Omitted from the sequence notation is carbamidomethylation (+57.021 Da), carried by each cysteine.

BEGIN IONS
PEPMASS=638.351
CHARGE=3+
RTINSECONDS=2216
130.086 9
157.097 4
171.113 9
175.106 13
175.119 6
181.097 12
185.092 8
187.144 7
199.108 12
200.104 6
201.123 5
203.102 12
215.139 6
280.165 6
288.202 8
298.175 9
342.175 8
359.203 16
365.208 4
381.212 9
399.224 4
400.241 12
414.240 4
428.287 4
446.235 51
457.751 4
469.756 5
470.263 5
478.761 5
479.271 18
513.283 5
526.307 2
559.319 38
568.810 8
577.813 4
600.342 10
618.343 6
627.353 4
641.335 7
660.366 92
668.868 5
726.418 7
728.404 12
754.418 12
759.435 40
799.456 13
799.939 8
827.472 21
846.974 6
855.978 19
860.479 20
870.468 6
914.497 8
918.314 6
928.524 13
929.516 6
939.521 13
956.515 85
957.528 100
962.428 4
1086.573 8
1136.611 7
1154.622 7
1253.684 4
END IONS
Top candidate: TTLQRQVEPTVTISPSR
Assignment confidence: firm, 99%
Mods: none | Elemental formula: C81H141N25O28 | Share of listed intensity explained: 84% | From protein: HLA class II histocompatibility antigen, DQ beta 2 chain (HLA-DQB2, P05538) | Order not fixed by the main ion series: L3-R5, P15-S16
Fragment matches:
int PT-CO: 171.113
a2: 175.106
y1: 175.119
int PT-H2O: 181.097
b2-H2O: 185.092
int TL-CO: 187.144
int PT: 199.108
int TV: 201.123
b2: 203.102
int TL: 215.139
y5 2+: 280.165
b3-H2O: 298.175
y3-NH3: 342.175
y3: 359.203
int PTVT: 399.224
b7 2+: 414.240
y4: 446.235
b8-H2O 2+: 469.756
y9-H2O 2+: 470.263
b8 2+: 478.761
y9 2+: 479.271
int LQRQ: 526.307
y5: 559.319
b10-H2O 2+: 568.810
b10 2+: 577.813
b5: 600.342
b11-H2O 2+: 618.343
y6: 660.366
b12-H2O 2+: 668.868
b6: 728.404
y7: 759.435
b7: 827.472
y15-H2O 2+: 846.974
y15 2+: 855.978
y8: 860.479
a8: 928.524
y9-H2O: 939.521
b8: 956.515
y9: 957.528
y10: 1086.573
b10-H2O: 1136.611
b10: 1154.622
b11: 1253.684

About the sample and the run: Origin (species): Homo sapiens. Proteins were subjected to digestion with trypsin. The peptide ions were fragmented by HCD.